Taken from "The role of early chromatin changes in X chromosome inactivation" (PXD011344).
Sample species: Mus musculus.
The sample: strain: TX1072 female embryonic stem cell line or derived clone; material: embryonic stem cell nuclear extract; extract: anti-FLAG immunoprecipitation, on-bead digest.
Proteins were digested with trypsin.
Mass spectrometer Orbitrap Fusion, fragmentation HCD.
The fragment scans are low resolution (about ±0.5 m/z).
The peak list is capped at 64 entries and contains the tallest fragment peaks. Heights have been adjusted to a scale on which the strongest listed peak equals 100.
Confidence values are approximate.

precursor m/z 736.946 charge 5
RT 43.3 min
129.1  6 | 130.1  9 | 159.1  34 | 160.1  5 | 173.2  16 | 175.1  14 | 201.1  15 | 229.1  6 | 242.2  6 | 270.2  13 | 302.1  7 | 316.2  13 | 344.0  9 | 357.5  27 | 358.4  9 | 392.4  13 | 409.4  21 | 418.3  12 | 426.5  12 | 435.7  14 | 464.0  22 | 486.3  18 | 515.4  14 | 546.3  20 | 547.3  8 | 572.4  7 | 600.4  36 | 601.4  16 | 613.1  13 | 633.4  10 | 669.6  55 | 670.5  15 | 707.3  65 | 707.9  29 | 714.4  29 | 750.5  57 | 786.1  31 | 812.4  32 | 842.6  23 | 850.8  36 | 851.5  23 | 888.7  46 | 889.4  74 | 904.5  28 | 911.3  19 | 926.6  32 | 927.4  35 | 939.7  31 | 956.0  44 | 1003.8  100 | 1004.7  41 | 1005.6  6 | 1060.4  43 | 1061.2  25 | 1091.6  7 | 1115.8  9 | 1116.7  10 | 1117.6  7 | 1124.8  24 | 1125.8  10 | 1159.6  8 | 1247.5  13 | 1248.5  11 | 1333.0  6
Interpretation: RLSENNCSLDDWEIGAGHLSSSAFNSEKNESKR (confidence 0.99)
Formula: C152H238N48O57S
Share of listed intensity explained: 58%
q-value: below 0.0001
From protein: LIM domain and actin-binding protein 1 (Lima1, Q9ERG0)
Residues the ladder does not order: R1-L2, S3-E4, G15-A16, S20-F24, N25-K28, N29-K32
Peak labels: 1003.8 y(19)++, 707.3 y(20)+++, 750.5 y(21)+++, 669.6 y(19)+++, 1060.4 y(20)++, 850.8 y(23)+++, 600.4 b(5), 159.1 W immonium, 926.6 y(25)+++, 812.4 y(22)+++, 939.7 y(17)++, 786.1 y(14)++, 714.4 b(6), 904.5 b(8), 1124.8 y(21)++, 842.6 y(15)++, 409.4 b(7)++, 546.3 y(9)++, 911.3 y(16)++, 486.3 b(4), 601.4 b(5) iso1, 175.1 y(1), 270.2 b(2), 1247.5 b(11), 1248.5 b(11) iso1, 633.4 y(5), 1091.6 y(9), 572.4 a(5), 129.1 a(1), 1333.0 y(24)++, 242.2 a(2)